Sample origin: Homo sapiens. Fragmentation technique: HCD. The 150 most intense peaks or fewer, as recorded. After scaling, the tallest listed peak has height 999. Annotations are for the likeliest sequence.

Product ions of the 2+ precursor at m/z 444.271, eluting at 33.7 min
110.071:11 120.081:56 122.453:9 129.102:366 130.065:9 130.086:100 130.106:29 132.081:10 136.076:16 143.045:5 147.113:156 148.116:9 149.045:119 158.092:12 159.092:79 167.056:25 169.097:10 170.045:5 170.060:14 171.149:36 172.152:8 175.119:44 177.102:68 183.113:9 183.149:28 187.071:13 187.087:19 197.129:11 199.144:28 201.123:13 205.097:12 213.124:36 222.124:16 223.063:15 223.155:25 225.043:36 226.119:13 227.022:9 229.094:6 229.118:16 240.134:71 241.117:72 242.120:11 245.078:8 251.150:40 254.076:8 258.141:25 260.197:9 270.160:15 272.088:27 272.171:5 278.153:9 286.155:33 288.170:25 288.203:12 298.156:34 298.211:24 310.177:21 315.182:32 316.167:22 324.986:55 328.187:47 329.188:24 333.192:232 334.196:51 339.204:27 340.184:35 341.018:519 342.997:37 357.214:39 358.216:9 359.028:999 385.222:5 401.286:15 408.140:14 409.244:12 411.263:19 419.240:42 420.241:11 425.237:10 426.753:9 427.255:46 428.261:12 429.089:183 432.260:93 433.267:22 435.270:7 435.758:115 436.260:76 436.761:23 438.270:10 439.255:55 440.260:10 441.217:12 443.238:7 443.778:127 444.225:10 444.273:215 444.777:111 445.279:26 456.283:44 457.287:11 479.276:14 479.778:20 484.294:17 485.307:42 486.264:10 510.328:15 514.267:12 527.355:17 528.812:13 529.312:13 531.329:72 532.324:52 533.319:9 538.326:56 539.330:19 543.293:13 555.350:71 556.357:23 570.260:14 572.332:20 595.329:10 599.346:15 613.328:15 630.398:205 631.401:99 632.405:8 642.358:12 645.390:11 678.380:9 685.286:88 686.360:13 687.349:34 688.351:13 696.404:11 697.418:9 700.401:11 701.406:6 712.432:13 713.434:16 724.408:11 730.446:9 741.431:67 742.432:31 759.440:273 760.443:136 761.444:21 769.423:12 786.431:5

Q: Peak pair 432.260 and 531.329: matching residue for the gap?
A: Subtraction gives 99.069, which matches the residue mass of valine (V) (99.068).

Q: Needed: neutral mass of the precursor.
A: Take the m/z, subtract 1.00728, multiply what remains by 2, and you get 886.527 Da.

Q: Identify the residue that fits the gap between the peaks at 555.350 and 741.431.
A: Gap: 186.081 | Match: tryptophan (W) | Residue mass: 186.079

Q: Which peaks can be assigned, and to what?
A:
- y1 +K, 147.113
- y2 +W, 333.192
- y3 +V, 432.260
- y4 +V, 531.329
- y5 +V, 630.398
- y6 +E, 759.440
- b3 +KEV, 357.214
- b4 +V, 456.283
- b5 +V, 555.350
- b6 +W, 741.431
- y1-H2O, 129.102
- y1-NH3, 130.086
- y2-H2O, 315.182
- y2-NH3, 316.167
- b2-H2O, 240.134
- b2-NH3, 241.117
- b3-H2O, 339.204
- b3-NH3, 340.184
- b4-H2O, 438.270
- b4-NH3, 439.255
- b5-NH3, 538.326
- b6-NH3, 724.408
- a5, 527.355
- a6, 713.434
- precursor-H2O^2, 435.270
- precursor-NH3^2, 435.758
- precursor^2, 444.273
- internal VVV, 298.211
- internal EVV-H2O, 310.177
- internal EVV, 328.187
- internal VVW, 385.222
- internal EVVV, 427.255
- internal VVVW, 484.294
- W immonium, 159.092
- y1-H2O isotope, 130.106
- y1 isotope, 148.116
- b2-NH3 isotope, 242.120
- internal EVV isotope, 329.188
- y2 isotope, 334.196
- b3 isotope, 358.216
- internal EVVV isotope, 428.261
- y3 isotope, 433.267
- precursor-NH3^2 isotope, 436.260
- precursor-NH3^2 2nd isotope, 436.761
- b4-NH3 isotope, 440.260
- precursor^2 isotope, 444.777
- precursor^2 2nd isotope, 445.279
- b4 isotope, 457.287
- b5-NH3 isotope, 539.330
- b5 isotope, 556.357
- y5 isotope, 631.401
- y5 2nd isotope, 632.405
- b6 isotope, 742.432
- y6 isotope, 760.443
- y6 2nd isotope, 761.444

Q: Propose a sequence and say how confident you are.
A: KEVVVWK (0.99)

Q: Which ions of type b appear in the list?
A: b3, b4, b5 and b6.